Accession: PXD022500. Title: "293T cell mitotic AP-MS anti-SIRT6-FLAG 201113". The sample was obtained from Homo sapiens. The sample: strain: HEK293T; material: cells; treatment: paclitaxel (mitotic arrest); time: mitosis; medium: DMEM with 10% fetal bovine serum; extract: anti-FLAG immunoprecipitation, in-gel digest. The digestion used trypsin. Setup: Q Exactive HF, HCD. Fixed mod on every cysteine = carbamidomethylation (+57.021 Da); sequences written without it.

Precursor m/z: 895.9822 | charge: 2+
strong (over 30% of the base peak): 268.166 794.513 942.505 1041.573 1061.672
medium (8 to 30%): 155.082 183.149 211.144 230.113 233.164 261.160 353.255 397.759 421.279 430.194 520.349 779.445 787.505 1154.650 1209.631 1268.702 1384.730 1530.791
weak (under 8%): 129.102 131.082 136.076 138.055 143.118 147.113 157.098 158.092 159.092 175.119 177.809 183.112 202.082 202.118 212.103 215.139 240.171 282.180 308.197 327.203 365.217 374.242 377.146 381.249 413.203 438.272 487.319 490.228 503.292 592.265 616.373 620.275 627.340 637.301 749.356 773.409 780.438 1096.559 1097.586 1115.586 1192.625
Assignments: y1 = 175.119 | y4 = 503.292 | y5 = 616.373 | y6 = 779.445 | y7 = 942.505 | y8 = 1041.573 | y9 = 1154.650 | y10 = 1268.702 | y12 = 1530.791 | b2 = 261.160 | b5 = 637.301 | y1-NH3 = 158.092 | b5-NH3 = 620.275 | a2 = 233.164 | internal-NLV = 327.203 | internal-FDN = 377.146 | internal-FDNL = 490.228 | imm(Y) = 136.076
Leading candidate: LFFDNLVYYIQTVR
Probability correct: 0.99
Calculated monoisotopic mass: 1789.9403 Da
Bond coverage: 9 of 13
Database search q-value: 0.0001